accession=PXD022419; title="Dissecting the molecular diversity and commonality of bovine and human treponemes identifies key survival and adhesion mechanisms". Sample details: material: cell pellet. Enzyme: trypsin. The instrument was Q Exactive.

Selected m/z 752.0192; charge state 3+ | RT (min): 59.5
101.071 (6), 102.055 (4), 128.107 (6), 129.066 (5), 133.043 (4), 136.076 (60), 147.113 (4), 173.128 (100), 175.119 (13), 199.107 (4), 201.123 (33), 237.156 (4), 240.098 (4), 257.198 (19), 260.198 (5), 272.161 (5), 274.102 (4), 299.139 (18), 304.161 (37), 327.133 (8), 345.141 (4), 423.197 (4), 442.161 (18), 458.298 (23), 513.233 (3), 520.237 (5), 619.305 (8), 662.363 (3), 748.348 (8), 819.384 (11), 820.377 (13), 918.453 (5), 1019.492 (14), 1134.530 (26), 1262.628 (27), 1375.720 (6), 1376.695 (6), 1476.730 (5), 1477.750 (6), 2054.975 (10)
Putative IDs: {"YYDVVTC(cam)QTQDM(ox)YLPTLK": 0.90}
Modified residues: carbamidomethylation on C7 and oxidation on M12
Bonds covered: 5 of 17
Stretches of unproven order: V4-L14, P15-T16
Ion assignments: Imm-Q = 101.071, Imm-C(cam) = 133.043, Imm-Y = 136.076, y1 = 147.113, y2 = 260.198, a2 = 299.139, b2 = 327.133, TQD internal = 345.141, b3 = 442.161, y4 = 458.298, y12-H2O²⁺ = 748.348
Likely co-fragmented peptide: SIASEGAYTLKDTVAEVTDER (3+, m/z 752.38): y1 = 175.119, b2 = 201.123, b3 = 272.161, y2 = 304.161, y4 = 520.237, y5 = 619.305, y7 = 819.384, y8 = 918.453, y10 = 1134.530, y11 = 1262.628